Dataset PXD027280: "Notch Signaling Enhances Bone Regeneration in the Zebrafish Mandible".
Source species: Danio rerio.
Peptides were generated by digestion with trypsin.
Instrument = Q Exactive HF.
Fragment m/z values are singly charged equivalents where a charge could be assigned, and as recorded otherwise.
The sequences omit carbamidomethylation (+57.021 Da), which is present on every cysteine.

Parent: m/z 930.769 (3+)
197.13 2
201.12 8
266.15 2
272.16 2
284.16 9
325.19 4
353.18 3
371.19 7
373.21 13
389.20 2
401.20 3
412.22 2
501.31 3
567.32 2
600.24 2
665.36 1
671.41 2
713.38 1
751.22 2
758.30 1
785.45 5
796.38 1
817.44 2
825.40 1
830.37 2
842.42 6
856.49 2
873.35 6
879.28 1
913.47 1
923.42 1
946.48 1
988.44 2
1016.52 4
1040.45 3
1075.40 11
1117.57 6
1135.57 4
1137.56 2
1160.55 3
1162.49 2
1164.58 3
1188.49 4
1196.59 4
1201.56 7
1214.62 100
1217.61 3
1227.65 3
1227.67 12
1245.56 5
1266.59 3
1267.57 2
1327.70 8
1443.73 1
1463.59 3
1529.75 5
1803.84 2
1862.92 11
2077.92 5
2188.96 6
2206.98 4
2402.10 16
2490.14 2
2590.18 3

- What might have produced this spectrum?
    VTTSPVQCDSADSDIPTCANGLKPEK (firm, 99%)

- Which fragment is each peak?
  internal-PV (197.13), b_2 (201.12), b_3-H2O (284.16), internal-PVQ (325.19), b_4-H2O (371.19), y_3 (373.21), b_4 (389.20), internal-SPVQ (412.22), y_4 (501.31), b_6-H2O (567.32), internal-PVQCD (600.24), y_6 (671.41), b_7 (713.38), y_7 (785.45), y_8 (856.49), b_9 (988.44), y_9 (1016.52), y_10 (1117.57), y_11-H2O (1196.59), y_22(2+) (1201.56), y_11 (1214.62), y_12 (1327.70), b_14 (1463.59), y_14 (1529.75), y_19 (2077.92), y_20-NH3 (2188.96), y_22 (2402.10), y_24 (2590.18)

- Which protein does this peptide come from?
  Uncharacterized protein muc5.2 (muc5.2, A0AB32TF33), residues 5366 to 5391.

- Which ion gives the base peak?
  At m/z 1214.62: y_11, corresponding to the last 11 residues (PTCANGLKPEK), charge 1+.